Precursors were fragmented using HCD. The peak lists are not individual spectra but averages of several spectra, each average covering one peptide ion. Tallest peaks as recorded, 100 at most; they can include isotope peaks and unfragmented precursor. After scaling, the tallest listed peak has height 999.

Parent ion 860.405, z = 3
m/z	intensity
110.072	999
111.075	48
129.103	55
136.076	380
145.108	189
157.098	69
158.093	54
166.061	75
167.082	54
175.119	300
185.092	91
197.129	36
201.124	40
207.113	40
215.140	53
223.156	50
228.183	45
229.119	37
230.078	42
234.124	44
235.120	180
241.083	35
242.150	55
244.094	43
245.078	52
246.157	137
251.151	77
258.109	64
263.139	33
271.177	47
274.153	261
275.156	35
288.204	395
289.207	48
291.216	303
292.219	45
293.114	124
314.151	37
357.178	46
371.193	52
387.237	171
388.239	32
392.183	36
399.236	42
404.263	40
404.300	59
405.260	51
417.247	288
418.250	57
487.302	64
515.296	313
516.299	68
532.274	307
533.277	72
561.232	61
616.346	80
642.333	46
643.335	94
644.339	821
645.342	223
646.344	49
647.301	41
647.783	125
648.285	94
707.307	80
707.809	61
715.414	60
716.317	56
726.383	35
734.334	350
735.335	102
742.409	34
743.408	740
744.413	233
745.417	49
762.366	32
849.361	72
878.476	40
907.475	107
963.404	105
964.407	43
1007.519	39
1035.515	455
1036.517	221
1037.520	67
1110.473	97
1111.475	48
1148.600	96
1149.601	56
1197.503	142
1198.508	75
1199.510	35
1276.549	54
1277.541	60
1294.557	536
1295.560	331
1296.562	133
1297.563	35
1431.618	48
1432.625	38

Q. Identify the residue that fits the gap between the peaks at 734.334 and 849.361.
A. Gap: 115.027 | Match: aspartate (D) | Residue mass: 115.027

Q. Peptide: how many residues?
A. 20 residues in total.

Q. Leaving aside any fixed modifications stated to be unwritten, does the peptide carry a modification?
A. Yes, modified as follows: an iTRAQ 4-plex tag on the N-terminus.

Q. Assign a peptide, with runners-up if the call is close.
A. [iTRAQ4plex]-ELQEVYEIHPSFNDSDDEIR [0.99]

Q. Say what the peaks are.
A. {"175.119": "y1", "288.204": "y2", "417.247": "y3", "532.274": "y4", "647.301": "y5", "734.334": "y6", "849.361": "y7", "963.404": "y8", "1110.473": "y9", "1197.503": "y10", "1294.557": "y11", "647.783": "y11^2", "1431.618": "y12", "716.317": "y12^2", "274.153": "b1", "387.237": "b2", "515.296": "b3", "644.339": "b4", "743.408": "b5", "1035.515": "b7", "1148.600": "b8", "643.335": "b9^2", "158.093": "y1-NH3", "271.177": "y2-NH3", "399.236": "y3-H2O", "1276.549": "y11-H2O", "1277.541": "y11-NH3", "707.307": "y12-H2O^2", "726.383": "b5-NH3", "246.157": "a1", "487.302": "a3", "616.346": "a4", "715.414": "a5", "1007.519": "a7", "157.098": "internal-PS-CO", "167.082": "internal-PS-H2O", "185.092": "internal-PS", "201.124": "internal-EV-CO", "223.156": "internal-IH-CO", "229.119": "internal-EV", "230.078": "internal-ND", "235.120": "internal-HP", "242.150": "internal-LQ", "245.078": "internal-DE", "251.151": "internal-IH", "258.109": "internal-QE", "263.139": "internal-VY", "293.114": "internal-YE", "357.178": "internal-QEV", "371.193": "internal-LQE", "392.183": "internal-EVY", "561.232": "internal-PSFND", "110.072": "imm H", "136.076": "imm Y", "145.108": "cleaved tag", "111.075": "imm H M+1", "275.156": "b1 M+1", "289.207": "y2 M+1", "388.239": "b2 M+1", "418.250": "y3 M+1", "516.299": "b3 M+1", "533.277": "y4 M+1", "645.342": "b4 M+1", "646.344": "b4 M+2", "648.285": "y11^2 M+1", "707.809": "y12-H2O^2 M+1", "735.335": "y6 M+1", "744.413": "b5 M+1", "745.417": "b5 M+2", "964.407": "y8 M+1", "1036.517": "b7 M+1", "1037.520": "b7 M+2", "1111.475": "y9 M+1", "1149.601": "b8 M+1", "1198.508": "y10 M+1", "1199.510": "y10 M+2", "1295.560": "y11 M+1", "1296.562": "y11 M+2", "1297.563": "y11 M+3", "1432.625": "y12 M+1"}

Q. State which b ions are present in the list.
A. b1, b2, b3, b4, b5, b7, b8 and b9.

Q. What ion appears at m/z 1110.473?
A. At m/z 1110.473 the ion is y9, which denotes the last 9 residues (FNDSDDEIR), charge 1+.

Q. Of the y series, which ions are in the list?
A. y1, y2, y3, y4, y5, y6, y7, y8, y9, y10, y11 and y12.